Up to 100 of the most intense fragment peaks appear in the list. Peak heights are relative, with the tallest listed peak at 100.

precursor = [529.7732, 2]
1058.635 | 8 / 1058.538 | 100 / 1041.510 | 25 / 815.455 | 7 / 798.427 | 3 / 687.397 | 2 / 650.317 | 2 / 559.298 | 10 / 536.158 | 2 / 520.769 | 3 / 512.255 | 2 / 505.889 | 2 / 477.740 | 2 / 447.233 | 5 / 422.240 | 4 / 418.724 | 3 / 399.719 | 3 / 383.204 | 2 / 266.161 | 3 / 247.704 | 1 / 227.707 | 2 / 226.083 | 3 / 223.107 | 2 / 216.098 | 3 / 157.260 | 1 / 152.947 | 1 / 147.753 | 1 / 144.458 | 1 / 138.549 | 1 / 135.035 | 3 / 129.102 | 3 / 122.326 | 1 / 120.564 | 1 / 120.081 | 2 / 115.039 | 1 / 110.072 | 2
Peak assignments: 223.107: y2 +GF, 422.240: y4 +KA, 559.298: y5 +H, 687.397: y6 +K, 815.455: y7 +Q, 383.204: b6^2, 418.724: b7^2 +A, 447.233: b8^2 +G, 798.427: y7-17, 399.719: y7-17^2, 226.083: b2-18, 216.098: a2, 520.769: precursor-18^2, 1058.538: precursor, 110.072: H immonium, 120.081: F immonium
Plausible peptides:
- NEQKHKAGF, probability 0.99
Calculated mass: 1057.5305 Da
Precursor error: +1.3 ppm
Intensity explained: 70%
Bond coverage: 7 of 8
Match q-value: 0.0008
Protein match: Talin-1 (TLN1, Q9Y490)
Location: 251-259
Precursor neutral mass: 1057.532 Da
Residues the ladder does not order: N1-E2

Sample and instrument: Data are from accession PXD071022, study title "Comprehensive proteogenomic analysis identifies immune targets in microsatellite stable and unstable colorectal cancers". Biological source: Homo sapiens. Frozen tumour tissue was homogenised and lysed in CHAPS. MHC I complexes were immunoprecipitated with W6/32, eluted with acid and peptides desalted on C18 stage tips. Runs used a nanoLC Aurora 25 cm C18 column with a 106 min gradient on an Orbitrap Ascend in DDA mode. Sample conditions: material: primary tumor tissue (large intestine); clinical group: colorectal adenocarcinoma; extract: HLA class I peptides (W6/32 immunoprecipitation). The peptides were not produced by a protease digestion step. Note that the instrument was Orbitrap Ascend.